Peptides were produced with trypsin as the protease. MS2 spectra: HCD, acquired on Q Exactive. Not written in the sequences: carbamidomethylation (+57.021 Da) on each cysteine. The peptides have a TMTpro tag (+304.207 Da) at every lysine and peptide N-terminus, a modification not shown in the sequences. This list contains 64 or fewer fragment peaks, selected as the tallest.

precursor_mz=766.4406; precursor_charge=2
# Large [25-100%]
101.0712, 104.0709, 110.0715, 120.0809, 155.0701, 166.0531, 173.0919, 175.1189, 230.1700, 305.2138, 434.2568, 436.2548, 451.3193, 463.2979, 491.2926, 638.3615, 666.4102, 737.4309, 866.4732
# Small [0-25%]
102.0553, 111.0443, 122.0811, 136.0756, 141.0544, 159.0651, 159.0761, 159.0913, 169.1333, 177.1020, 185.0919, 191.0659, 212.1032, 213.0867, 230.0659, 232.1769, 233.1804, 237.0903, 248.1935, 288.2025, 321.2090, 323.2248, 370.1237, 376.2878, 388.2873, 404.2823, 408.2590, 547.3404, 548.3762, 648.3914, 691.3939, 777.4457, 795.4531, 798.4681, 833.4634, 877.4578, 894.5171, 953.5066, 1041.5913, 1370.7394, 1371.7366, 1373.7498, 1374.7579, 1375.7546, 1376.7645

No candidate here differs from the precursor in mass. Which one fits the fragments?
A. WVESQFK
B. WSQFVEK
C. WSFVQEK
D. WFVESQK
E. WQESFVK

WFVESQK, listed as D. Matched b and y ions per candidate: 3 for A, 3 for B, 3 for C, 10 for D and 3 for E.

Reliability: very high, 99%
Marked peaks:
101.0712 → imm(Q)
102.0553 → imm(E)
120.0809 → imm(F)
159.0913 → imm(W)
305.2138 → intact tag
451.3193 → y1+
463.2979 → a1+
491.2926 → b1+
638.3615 → b2+
666.4102 → y3+
737.4309 → b3+
777.4457 → y4-H2O+
795.4531 → y4+
866.4732 → b4+
894.5171 → y5+
953.5066 → b5+
1041.5913 → y6+